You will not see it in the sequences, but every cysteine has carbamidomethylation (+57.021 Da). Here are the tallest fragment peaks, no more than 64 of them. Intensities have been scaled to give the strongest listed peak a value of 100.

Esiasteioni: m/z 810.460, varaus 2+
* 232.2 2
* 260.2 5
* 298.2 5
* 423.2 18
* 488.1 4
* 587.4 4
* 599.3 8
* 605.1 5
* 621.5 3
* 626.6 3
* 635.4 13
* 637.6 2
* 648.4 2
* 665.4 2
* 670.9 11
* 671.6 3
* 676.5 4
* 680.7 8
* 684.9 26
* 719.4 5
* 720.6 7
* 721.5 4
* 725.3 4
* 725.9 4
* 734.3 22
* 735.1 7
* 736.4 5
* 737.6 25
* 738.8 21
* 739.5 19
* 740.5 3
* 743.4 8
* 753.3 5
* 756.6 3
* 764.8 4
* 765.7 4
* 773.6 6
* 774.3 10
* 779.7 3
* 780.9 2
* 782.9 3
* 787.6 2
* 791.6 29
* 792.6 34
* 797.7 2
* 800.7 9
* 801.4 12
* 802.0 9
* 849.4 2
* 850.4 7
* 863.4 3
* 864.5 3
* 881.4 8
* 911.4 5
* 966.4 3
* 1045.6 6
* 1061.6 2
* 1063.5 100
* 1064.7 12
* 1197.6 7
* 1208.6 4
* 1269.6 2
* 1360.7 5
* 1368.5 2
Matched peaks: a2 (232.2) | b2 (260.2) | b3 (423.2) | y11++ (599.3) | b11++ (635.4) | b12++ (684.9) | b13++ (734.3) | b6-NH3 (736.4) | y7 (739.5) | y7 M+1 (740.5) | b6 (753.3) | prec-H2O++ (801.4) | y8-H2O (849.4) | y8-NH3 (850.4) | b7-H2O (863.4) | b7-NH3 (864.5) | b7 (881.4) | y9 (966.4) | y10-H2O (1045.6) | y10 (1063.5) | y10 M+1 (1064.7) | y11 (1197.6) | b11 (1269.6) | y12 (1360.7) | b12 (1368.5)
First choice: CVYK(+6)PVQPGPHVVK(+6) [0.99]
Modifications: a heavy SILAC label on K4 and a heavy SILAC label on K14 | Chemical formula: C62[13C]12H118N20O18S | Monoisotopic mass: 1618.9056 Da | Matched intensity: 52% | Bonds covered: 9 of 13 | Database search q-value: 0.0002 | Source protein: Filamin-B (Flnb, Q80X90)

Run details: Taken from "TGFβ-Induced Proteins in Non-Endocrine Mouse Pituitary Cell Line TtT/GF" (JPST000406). The sample is from Mus musculus. Conditions of this sample: strain: TtT/GF; material: cultured cells; silac mix: vehicle (light) and TGFβ (heavy); fraction: fraction 24. The proteins were cleaved with trypsin. Measured on LTQ Orbitrap. Fragments were measured at unit resolution, so match them within 0.5 m/z.